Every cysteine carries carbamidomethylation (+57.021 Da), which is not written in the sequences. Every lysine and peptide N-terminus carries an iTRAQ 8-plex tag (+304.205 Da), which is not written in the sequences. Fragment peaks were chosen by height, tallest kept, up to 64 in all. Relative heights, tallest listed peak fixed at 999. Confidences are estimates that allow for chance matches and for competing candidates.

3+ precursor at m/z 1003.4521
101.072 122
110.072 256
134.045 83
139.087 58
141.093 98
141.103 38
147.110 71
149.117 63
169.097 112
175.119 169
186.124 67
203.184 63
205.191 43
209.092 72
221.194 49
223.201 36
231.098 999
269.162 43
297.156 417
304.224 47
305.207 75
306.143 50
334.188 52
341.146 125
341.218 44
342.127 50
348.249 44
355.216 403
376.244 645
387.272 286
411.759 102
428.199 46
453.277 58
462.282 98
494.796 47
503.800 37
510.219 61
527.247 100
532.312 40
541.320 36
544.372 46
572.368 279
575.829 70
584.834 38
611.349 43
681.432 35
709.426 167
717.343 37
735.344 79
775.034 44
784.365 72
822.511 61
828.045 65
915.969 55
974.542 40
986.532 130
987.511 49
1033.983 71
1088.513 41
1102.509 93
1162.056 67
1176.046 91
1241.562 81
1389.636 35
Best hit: APVHITTGSAGCDENHDHFMPAQPD (0.99)
Molecular formula: C120[13C]7H190N37[15N]O43S2; Calculated monoisotopic mass: 3007.3496 Da; Precursor mass error: -5.0 ppm; Explained intensity: 71%; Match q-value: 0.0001; Neutral mass: 3007.334 Da; Order taken from the database: P2-V3, T7-G8, A10-D17, P21-Q23
Annotated peaks:
mz,ion
231.098,y2
376.244,b1
297.156,internal PAQ
355.216,b4++
572.368,b3
110.072,immonium H
709.426,b4
341.146,y3-H2O
101.072,immonium Q
169.097,internal PA
411.759,b5++
527.247,y5
462.282,b6++
1102.509,b18++
1176.046,b19++
134.045,y1
1241.562,b20++
1033.983,b17++
575.829,b9-H2O++
822.511,b5
510.219,y5-NH3
453.277,b6-H2O++
334.188,internal PVH
342.127,y3-NH3
428.199,internal MPAQ
544.372,a3
348.249,a1
611.349,b10-H2O++
532.312,b8-H2O++
584.834,b9++
141.103,internal PA-CO
503.800,b7-H2O++
541.320,b8++
681.432,a4
1389.636,b23++

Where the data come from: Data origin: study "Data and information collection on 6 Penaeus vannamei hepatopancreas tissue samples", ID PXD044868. The sample was prepared from Penaeus vannamei. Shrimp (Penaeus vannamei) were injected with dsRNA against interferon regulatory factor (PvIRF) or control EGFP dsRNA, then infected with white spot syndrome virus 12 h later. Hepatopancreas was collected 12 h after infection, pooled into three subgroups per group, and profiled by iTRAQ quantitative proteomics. The sample: material: hepatopancreas; treatment: white spot syndrome virus infection; time: 12 h post infection. The proteins were cleaved with trypsin. Source instrument: Q Exactive HF.